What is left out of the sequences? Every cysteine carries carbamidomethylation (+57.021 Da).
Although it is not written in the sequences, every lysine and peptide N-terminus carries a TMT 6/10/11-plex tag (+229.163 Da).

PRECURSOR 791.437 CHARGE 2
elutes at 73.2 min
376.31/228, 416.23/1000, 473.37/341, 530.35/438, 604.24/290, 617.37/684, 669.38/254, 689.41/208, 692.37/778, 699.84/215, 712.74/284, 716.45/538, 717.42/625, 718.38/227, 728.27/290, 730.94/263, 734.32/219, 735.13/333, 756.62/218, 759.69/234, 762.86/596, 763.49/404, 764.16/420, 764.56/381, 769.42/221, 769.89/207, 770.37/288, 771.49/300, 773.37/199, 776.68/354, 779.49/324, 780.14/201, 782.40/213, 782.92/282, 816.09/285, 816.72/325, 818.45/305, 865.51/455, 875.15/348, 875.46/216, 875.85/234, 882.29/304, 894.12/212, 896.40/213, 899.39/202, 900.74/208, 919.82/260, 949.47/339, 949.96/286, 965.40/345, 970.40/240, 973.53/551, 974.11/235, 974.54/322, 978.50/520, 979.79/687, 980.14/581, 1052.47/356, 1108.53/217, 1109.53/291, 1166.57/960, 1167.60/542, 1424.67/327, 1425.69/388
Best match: ADGMLTFSGPK
Confidence: 0.99
Modifications: only the fixed ones
Formula: C65[13C]8H118N14[15N]2O20S
Monoisotopic mass: 1580.8638 Da
Share of listed intensity explained: 37%
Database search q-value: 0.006
Source protein: Alpha-crystallin A chain (CRYAA, P02470)
Residues: 135-145
Measured neutral mass: 1580.859 Da
Specificity: one end was not made by the enzyme
Order not fixed by the main ion series: A1-D2, G3-M4, G9-P10
Interpreted peaks: 416.23 b(2), 1166.57 y(9), 617.37 y(4), 717.42 b(5), 1167.60 y(9) iso1, 978.50 y(7), 865.51 y(6), 530.35 y(3), 764.16 y(5), 1052.47 b(8), 965.40 b(7), 473.37 y(2) or b(3), 818.45 b(6), 1109.53 y(8) or b(9), 604.24 b(4), 376.31 y(1), 718.38 b(5) iso1, 782.40 precursor-H2O++, 689.41 a(5)

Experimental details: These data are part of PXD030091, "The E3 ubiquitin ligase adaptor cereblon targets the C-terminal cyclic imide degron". Species in the dataset: Homo sapiens and Bos taurus. Sample conditions: material: eye lens; extract: tryptic peptides, high-pH reversed-phase fraction; fraction: 4. Digestion: trypsin. Instrument: Orbitrap Fusion Lumos; fragmentation: CID. Low-resolution MS/MS; allow 0.5 m/z on fragment masses.